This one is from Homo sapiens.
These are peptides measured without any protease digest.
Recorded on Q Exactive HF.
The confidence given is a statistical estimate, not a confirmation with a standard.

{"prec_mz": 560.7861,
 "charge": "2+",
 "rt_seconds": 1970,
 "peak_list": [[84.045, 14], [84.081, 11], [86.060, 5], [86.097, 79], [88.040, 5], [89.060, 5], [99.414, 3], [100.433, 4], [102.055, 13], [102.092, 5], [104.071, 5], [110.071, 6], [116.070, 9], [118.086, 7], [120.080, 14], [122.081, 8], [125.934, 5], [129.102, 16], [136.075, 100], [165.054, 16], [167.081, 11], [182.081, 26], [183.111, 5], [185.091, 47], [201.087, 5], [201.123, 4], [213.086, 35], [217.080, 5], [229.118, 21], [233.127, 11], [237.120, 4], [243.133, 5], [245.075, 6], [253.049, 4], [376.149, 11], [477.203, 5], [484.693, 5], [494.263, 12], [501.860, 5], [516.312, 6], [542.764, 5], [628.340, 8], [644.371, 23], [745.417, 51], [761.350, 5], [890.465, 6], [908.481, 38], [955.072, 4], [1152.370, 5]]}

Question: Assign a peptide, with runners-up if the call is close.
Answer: DPYTQRIEV (very high)

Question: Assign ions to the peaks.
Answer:
y1 +V: 118.09
y4 +RIE: 516.31
y5 +Q: 644.37
y6 +T: 745.42
y7 +Y: 908.48
b2 +DP: 213.09
b3 +Y: 376.15
b6 +TQR: 761.35
y2-H2O: 229.12
y7-H2O: 890.47
y8-H2O^2+: 494.26
a1: 88.04
a2: 185.09
internal-IE: 243.13
immonium E-H2O: 84.05
immonium L/I: 86.10
immonium E: 102.06
immonium Y: 136.08